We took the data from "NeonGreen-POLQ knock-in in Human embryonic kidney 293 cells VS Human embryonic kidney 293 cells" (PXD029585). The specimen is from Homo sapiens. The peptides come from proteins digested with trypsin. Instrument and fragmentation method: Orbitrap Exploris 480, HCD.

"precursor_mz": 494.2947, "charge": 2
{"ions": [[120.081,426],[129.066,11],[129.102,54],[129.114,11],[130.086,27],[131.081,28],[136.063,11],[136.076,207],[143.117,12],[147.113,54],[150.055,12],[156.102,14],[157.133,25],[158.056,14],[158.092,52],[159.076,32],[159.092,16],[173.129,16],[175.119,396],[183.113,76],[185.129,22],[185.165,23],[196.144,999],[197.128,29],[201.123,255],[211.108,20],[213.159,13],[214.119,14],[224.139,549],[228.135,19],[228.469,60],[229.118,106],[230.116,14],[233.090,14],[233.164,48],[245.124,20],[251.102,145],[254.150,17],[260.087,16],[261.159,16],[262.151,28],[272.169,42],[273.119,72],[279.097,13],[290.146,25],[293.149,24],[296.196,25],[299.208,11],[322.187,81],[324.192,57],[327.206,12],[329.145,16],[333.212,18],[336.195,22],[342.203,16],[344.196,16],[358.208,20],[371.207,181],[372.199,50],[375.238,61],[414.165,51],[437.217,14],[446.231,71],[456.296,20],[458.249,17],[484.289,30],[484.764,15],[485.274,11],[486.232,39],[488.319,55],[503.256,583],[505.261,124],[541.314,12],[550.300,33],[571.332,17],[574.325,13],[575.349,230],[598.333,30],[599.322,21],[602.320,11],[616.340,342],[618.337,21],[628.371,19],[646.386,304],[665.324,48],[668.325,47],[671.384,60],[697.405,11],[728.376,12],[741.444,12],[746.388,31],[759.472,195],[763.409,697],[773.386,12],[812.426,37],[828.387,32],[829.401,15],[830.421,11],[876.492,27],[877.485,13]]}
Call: EVIASIISR - confident
Modified residues: none; Monoisotopic mass: 986.5760 Da; Mass error: -1.2 ppm; Share of listed intensity explained: 23%; Bonds covered: 7 of 8; From protein: Transcription termination factor 1, mitochondrial (MTERF1, Q99551); Location: 119-127; Taxon: Homo sapiens; Order not fixed by the main ion series: E1-V2
Marked peaks:
y1 175.119
y2 262.151
y3 375.238
y4 488.319
y5 575.349
y6 646.386
y7 759.472
b2 229.118
b3 342.203
y1-NH3 158.092
y2-NH3 245.124
y3-NH3 358.208
y6-H2O 628.371
b2-H2O 211.108
b3-H2O 324.192
a2 201.123
Imm-R 129.114